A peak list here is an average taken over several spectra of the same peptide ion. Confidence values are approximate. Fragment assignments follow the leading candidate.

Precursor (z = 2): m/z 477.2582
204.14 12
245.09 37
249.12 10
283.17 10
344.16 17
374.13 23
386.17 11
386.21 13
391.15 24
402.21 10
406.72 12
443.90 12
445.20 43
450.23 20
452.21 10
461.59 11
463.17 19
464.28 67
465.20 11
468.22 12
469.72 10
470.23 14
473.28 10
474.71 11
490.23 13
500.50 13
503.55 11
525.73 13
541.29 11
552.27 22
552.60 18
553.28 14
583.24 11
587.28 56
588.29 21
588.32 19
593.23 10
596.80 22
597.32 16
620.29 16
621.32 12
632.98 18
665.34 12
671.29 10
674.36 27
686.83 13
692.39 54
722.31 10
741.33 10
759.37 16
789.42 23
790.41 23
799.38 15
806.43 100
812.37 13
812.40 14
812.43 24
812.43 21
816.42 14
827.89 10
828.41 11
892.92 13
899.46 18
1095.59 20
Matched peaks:
204.14 y2 +GK
464.28 y4 +FL
692.39 y6 +EV
806.43 y7 +N
391.15 b3 +FNE
490.23 b4 +V
674.36 y6-H2O
789.42 y7-NH3
245.09 b2-NH3
374.13 b3-NH3
790.41 y7-NH3 iso1
First choice: FNEVFLGK
Match confidence: 99%
Chemical formula: C46H68N10O12; Monoisotopic mass: 952.5018 Da; Backbone bonds with an ion: 5 of 7

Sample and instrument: The sample is from Zea mays. Fragmentation technique: CID.